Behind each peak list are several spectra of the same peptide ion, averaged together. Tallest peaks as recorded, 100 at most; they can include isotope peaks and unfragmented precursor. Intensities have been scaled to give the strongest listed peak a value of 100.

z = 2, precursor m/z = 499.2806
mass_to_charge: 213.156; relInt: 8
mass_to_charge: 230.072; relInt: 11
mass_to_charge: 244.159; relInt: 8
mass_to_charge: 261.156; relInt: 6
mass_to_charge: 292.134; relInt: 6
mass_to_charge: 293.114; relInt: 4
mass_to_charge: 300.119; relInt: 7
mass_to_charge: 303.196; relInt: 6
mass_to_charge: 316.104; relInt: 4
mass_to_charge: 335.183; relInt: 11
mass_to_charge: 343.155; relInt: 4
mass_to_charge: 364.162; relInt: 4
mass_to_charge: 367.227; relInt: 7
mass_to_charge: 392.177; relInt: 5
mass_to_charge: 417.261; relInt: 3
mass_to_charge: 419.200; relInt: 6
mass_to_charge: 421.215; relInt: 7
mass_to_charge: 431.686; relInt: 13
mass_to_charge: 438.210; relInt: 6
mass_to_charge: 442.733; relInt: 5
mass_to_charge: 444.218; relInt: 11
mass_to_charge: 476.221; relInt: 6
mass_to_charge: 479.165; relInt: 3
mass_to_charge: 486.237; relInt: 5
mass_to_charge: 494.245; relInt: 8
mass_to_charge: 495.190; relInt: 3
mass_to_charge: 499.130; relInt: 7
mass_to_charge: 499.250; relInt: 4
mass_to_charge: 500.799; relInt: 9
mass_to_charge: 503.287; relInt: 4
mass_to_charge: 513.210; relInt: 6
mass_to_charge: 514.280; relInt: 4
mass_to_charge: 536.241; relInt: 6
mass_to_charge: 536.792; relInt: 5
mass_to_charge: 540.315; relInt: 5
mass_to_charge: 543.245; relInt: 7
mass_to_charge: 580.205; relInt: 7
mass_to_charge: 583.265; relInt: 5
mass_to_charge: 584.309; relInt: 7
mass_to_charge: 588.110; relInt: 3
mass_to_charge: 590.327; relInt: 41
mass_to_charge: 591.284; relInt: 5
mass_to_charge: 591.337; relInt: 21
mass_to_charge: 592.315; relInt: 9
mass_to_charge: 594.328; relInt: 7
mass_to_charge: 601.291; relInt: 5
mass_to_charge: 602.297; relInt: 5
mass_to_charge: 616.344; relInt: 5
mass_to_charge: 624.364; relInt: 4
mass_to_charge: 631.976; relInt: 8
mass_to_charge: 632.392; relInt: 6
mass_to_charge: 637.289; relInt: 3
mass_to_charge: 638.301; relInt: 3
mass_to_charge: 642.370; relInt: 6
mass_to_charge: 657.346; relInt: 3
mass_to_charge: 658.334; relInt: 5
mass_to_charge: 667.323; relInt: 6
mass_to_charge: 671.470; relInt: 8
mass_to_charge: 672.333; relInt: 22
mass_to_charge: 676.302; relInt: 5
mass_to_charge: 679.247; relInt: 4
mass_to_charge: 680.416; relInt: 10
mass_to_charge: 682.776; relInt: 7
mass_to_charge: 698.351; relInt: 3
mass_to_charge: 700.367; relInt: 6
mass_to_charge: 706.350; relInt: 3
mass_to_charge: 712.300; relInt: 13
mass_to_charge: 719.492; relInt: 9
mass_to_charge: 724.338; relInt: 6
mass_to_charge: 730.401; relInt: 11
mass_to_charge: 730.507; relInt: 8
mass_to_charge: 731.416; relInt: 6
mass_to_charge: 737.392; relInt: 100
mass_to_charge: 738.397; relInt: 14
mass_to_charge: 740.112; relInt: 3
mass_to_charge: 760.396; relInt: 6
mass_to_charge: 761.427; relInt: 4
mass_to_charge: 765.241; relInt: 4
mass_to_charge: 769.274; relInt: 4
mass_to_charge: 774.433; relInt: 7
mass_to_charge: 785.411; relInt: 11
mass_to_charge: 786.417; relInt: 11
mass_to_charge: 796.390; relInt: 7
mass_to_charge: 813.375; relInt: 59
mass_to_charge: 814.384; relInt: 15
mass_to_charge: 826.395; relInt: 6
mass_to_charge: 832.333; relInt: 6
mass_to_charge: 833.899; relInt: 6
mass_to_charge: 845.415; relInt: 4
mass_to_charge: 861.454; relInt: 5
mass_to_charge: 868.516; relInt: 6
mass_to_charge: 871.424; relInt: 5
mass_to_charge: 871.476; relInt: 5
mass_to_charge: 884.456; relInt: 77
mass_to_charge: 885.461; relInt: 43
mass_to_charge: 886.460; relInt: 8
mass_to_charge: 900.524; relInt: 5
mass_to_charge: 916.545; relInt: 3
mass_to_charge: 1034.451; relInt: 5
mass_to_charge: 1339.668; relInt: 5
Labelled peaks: 244.159 is y2+; 261.156 is b2+; 442.733 is y7++; 444.218 is internal-SMKP; 503.287 is y4+; 513.210 is internal-FFSM; 590.327 is y5+; 591.337 is y5+ iso1; 737.392 is y6+; 738.397 is y6+ iso1; 884.456 is y7+; 885.461 is y7+ iso1; 886.460 is y7+ iso2
Candidate: IFFSMKPK, probability 99%
PTMs: none | Formula: C49H76N10O10S | Share of listed intensity explained: 36%

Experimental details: Organism: Zea mays. Fragmentation: CID.